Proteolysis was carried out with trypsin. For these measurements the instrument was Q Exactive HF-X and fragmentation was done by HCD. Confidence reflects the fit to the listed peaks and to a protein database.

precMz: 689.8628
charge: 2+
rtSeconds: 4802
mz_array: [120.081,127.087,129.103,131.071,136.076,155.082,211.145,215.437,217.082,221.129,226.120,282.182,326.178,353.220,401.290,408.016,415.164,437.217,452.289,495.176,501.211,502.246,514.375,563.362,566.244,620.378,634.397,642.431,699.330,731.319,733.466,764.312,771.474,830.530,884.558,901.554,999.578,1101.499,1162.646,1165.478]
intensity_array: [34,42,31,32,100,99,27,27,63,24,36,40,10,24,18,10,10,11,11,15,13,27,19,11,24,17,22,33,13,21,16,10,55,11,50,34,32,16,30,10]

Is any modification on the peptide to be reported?
No, there is none to report.

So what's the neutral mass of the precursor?
Mass (neutral) 1377.711 Da, computed as (m/z − 1.00728) × 2.

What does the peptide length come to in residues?
Residue count: 11.

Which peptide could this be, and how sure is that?
TDYDLEQIILR
Confidence: 99%
Next best: none

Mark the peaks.
136.076 is imm Y; 217.082 is b2; 771.474 is y6; 884.558 is y7; 642.431 is y5; 999.578 is y8; 1162.646 is y9; 514.375 is y4; 401.290 is y3; 495.176 is b4